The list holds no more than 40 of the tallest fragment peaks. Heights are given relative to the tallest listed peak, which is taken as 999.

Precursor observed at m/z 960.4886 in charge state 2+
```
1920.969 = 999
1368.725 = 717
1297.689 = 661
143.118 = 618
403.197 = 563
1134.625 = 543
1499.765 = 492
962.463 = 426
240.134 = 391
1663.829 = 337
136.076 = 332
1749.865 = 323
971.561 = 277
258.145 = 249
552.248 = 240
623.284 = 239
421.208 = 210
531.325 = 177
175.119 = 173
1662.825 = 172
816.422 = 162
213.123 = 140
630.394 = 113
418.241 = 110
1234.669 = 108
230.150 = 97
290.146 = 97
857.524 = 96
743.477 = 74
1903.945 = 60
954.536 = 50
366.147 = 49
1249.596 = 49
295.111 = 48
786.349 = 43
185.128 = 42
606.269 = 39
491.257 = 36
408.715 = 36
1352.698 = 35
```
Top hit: [Carbamidomethyl]-LSYMAYYNNLVLKDR, probability 90%
PTMs: carbamidomethylation on the N-terminus | Elemental formula: C87H134N22O25S | Theoretical neutral mass: 1918.9611 Da | Precursor mass error: +0.8 ppm | Intensity explained: 78% | Cleavages seen: 14 of 14 | Taxon: Nematostella vectensis | Neutral mass: 1918.963 Da | Residues whose order the peaks leave open: none
Assignments: y11 (1368.73), y10 (1297.69), a1 (143.12), b3-H2O (403.20), y9 (1134.63), y12 (1499.77), b2-H2O (240.13), y13 iso1 (1663.83), imm. Y (136.08), y14 (1749.87), y8 (971.56), b2 (258.15), b4 (552.25), b5 (623.28), b3 (421.21), y4 (531.33), y1 (175.12), y13 (1662.83), y5 (630.39), y3 (418.24), a2 (230.15), y2 (290.15), y7 (857.52), y6 (743.48), y8-NH3 (954.54), int(YMA) (366.15), int(YM) (295.11), b6 (786.35)

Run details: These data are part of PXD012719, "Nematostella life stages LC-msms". The sample comes from Nematostella vectensis. Digestion: trypsin. Measured on Q Exactive. Charge deconvolution was applied to those fragments whose charge was readable.